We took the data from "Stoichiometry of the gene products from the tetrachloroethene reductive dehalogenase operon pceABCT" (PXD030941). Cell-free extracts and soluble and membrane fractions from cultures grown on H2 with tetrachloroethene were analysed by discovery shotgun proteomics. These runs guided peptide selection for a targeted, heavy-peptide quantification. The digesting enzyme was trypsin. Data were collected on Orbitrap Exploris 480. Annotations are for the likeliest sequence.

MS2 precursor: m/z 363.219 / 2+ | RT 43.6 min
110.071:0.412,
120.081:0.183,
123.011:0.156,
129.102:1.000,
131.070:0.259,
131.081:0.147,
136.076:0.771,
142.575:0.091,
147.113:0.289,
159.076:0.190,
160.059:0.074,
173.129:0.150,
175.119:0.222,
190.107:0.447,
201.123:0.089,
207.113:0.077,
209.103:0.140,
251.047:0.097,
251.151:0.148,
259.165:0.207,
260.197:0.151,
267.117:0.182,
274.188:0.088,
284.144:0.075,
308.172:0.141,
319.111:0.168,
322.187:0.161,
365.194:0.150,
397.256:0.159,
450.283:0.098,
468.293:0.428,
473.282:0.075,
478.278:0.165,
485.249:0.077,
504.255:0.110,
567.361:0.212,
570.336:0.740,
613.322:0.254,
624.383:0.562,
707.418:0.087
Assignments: 147.11 [y(1)] | 260.20 [y(2)] | 397.26 [y(3)] | 468.29 [y(4)] | 567.36 [y(5)] | 624.38 [y(6)] | 159.08 [b(2)] | 129.10 [y(1)-H2O] | 450.28 [y(4)-H2O] | 131.08 [a(2)] | 308.17 [VAH internal] | 322.19 [AHI internal] | 365.19 [GVAH internal] | 110.07 [imm(H)]
Proposed peptide: TGVAHIK, 0.99
Bonds covered: 6 of 6; Precursor neutral mass: 724.423 Da; Cleavage: one end was not made by the enzyme